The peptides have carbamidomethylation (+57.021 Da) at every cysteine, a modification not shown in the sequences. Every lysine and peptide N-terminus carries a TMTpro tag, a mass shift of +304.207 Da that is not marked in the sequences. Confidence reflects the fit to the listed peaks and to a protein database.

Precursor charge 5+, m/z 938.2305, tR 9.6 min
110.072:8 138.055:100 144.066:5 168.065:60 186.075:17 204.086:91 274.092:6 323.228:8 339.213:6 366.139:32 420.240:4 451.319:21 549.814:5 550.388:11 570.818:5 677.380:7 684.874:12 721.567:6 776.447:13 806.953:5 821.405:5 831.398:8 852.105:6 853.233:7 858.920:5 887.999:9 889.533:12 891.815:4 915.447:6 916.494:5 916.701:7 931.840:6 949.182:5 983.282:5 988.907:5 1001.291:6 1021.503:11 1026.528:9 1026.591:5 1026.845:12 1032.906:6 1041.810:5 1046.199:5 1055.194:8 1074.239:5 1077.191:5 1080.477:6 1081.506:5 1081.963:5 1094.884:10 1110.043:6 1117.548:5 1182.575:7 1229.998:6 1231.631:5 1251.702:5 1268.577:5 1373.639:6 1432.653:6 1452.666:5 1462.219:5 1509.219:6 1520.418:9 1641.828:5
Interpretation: no confident match
Observed mass: 4686.116 Da

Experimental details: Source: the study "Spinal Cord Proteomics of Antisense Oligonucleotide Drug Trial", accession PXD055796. Organism: Homo sapiens. The proteins had been digested by trypsin. Recorded with HCD fragmentation (instrument: Orbitrap Astral).